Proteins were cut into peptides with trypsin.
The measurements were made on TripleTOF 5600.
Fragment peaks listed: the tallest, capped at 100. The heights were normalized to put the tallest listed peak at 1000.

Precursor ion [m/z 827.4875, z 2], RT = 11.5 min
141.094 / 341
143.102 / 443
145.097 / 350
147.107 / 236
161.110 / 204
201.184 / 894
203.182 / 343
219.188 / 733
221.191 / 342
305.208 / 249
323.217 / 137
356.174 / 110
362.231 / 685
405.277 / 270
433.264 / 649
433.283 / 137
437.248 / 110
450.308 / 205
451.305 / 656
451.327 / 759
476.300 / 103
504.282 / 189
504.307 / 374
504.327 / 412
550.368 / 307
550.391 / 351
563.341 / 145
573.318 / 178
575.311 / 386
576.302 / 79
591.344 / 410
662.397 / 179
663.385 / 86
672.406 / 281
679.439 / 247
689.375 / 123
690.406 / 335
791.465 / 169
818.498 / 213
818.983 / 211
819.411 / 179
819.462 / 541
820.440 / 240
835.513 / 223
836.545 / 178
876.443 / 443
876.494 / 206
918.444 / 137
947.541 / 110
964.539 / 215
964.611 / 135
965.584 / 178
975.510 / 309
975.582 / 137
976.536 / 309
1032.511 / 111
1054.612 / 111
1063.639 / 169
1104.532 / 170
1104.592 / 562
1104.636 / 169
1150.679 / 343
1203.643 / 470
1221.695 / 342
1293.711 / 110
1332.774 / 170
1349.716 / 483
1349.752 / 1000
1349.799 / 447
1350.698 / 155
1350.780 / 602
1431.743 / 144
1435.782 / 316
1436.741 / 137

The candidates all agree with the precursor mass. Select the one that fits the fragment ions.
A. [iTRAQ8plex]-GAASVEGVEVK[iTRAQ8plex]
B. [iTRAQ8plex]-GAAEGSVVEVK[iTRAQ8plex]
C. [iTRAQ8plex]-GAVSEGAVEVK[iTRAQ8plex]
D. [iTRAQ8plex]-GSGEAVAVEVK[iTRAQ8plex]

Selected: A, [iTRAQ8plex]-GAASVEGVEVK[iTRAQ8plex]. b and y ions that find a matching peak: 14 for A, 10 for B, 7 for C and 5 for D.

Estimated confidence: 0.99
Fragment matches: {"362.231": "b1", "433.264": "b2", "1104.592": "b9", "819.462": "b6", "1203.643": "b10", "591.344": "b4", "504.307": "b3", "550.391": "y2", "1150.679": "y8", "1221.695": "y9", "690.406": "b5", "672.406": "b5-H2O", "405.277": "a2", "679.439": "y3", "835.513": "y5", "818.498": "y5-NH3", "818.983": "parent-NH3²⁺", "662.397": "y3-NH3", "573.318": "b4-H2O", "1063.639": "y7", "947.541": "y6-NH3"}